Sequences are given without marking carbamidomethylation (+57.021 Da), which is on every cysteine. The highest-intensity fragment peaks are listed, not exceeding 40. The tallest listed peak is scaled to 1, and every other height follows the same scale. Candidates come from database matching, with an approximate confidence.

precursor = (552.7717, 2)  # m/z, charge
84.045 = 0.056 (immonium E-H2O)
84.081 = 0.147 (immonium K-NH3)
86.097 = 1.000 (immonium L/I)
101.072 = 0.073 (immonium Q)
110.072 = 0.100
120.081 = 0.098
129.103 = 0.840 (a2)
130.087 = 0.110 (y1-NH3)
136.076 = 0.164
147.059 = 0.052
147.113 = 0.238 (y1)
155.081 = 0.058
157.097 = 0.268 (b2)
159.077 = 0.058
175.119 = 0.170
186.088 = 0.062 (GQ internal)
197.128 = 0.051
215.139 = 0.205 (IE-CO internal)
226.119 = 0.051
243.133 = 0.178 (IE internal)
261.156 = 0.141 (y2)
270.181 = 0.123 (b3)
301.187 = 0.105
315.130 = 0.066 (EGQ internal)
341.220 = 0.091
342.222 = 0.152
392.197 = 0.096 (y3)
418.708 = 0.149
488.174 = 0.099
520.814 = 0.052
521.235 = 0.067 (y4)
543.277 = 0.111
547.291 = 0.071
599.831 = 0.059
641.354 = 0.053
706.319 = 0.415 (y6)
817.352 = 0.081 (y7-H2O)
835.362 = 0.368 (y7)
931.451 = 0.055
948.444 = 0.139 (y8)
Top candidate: GVIEGQEMNK
Confidence: high, 99%
Chemical formula: C45H77N13O17S
Calculated monoisotopic mass: 1103.5281 Da
Precursor mass error: +0.7 ppm
Bonds covered: 7 of 9
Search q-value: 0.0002
Taxon: Ectocarpus siliculosus
Neutral mass: 1103.529 Da
Stretches of unproven order: G1-V2, G5-Q6

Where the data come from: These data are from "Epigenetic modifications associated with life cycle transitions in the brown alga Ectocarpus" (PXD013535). Organism: Ectocarpus siliculosus. The study surveys histone post-translational modifications in the brown alga Ectocarpus by mass spectrometry of gel-purified histones. It combines this census with ChIP-seq and RNA-seq of sporophyte and gametophyte generations to relate histone marks to generation-biased gene expression. The deposited runs are identification runs. Enzymatic digestion was performed using trypsin. How were the spectra acquired? On Q Exactive HF-X, using HCD.